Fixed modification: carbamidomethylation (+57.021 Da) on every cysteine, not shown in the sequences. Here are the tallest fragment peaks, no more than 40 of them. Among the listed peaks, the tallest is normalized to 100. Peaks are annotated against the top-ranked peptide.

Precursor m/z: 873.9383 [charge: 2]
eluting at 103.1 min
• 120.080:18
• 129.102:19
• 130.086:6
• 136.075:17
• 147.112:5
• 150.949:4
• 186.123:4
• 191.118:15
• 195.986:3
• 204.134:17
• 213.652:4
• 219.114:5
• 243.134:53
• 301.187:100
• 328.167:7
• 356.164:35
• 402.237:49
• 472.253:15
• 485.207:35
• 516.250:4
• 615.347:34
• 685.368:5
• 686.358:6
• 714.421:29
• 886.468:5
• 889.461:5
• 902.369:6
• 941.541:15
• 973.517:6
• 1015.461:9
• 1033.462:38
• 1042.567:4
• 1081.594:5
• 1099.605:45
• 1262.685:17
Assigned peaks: 301.19 -> y3+; 243.13 -> internal-LE; 402.24 -> y4+; 1099.61 -> y12+; 1033.46 -> b9+; 485.21 -> b4+; 356.16 -> b3+; 615.35 -> y7+; 714.42 -> y8+; 129.10 -> y1-H2O+; 136.08 -> Y immonium; 204.13 -> y2+; 1262.69 -> y13+; 941.54 -> y10+; 1015.46 -> b9-H2O+; 328.17 -> a3+; 130.09 -> y1-NH3+; 902.37 -> b8-H2O+; 147.11 -> y1+; 1081.59 -> y12-H2O+; 186.12 -> y2-H2O+
Interpretation: [Gln->pyro-Glu]-QMLEYGTNIVGGVTPGK
ID confidence: 99%
PTMs: cyclisation to pyroglutamate on the N-terminus
Monoisotopic mass: 1745.8658 Da
Explained intensity: 84%
Cleavages seen: 10 of 16
Neutral mass: 1745.862 Da

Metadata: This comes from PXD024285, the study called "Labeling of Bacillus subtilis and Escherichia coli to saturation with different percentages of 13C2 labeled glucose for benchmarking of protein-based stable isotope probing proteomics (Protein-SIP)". The study's record names Escherichia coli and Bacillus subtilis subsp. subtilis 6051-HGW. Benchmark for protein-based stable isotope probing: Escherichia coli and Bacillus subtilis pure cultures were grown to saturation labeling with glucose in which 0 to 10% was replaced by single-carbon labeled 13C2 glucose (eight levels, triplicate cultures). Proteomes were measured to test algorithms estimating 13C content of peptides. The sample: strain: ATCC 6051; material: cells; medium: Bacillus minimal medium with glucose; treatment: glucose-2-13C labeling; dose: 0% 13C2 glucose (natural abundance). Proteolytic enzyme: trypsin. How were the spectra acquired? On Q Exactive Plus, using HCD.